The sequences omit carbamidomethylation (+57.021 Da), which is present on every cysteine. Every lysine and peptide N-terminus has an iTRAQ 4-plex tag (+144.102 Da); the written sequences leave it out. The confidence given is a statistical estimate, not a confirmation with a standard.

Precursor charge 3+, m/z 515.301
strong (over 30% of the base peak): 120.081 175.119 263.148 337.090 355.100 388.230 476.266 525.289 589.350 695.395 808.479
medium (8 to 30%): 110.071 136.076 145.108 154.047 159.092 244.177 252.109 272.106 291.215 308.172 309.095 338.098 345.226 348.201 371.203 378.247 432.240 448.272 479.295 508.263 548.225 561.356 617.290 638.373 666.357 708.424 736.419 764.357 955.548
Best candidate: VTMLFLGLHNVR
Chance of being right: 99%
Theoretical neutral mass: 1542.8826 Da; Share of listed intensity explained: 71%; Taxon: Mus musculus; Stretches of unproven order: N10-V11
Annotated peaks: 110.071 [imm. H]; 120.081 [imm. F]; 145.108 [whole tag]; 175.119 [y1]; 244.177 [b1]; 252.109 [int HN]; 263.148 [y4²⁺]; 308.172 [int GLH]; 345.226 [b2]; 348.201 [y6²⁺]; 371.203 [y3-NH3]; 388.230 [y3]; 448.272 [a3]; 476.266 [b3]; 508.263 [y4-NH3]; 525.289 [y4]; 561.356 [a4]; 589.350 [b4]; 638.373 [y5]; 695.395 [y6]; 708.424 [a5]; 736.419 [b5]; 808.479 [y7]; 955.548 [y8]

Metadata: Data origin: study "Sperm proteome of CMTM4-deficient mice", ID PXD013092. This sample is of Mus musculus origin. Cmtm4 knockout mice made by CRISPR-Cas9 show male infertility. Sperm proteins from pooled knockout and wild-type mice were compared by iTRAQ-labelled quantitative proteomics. Recorded for this sample: material: sperm; itraq mix: Cmtm4 knockout and wild type. The protease here was trypsin. Acquired on Q Exactive.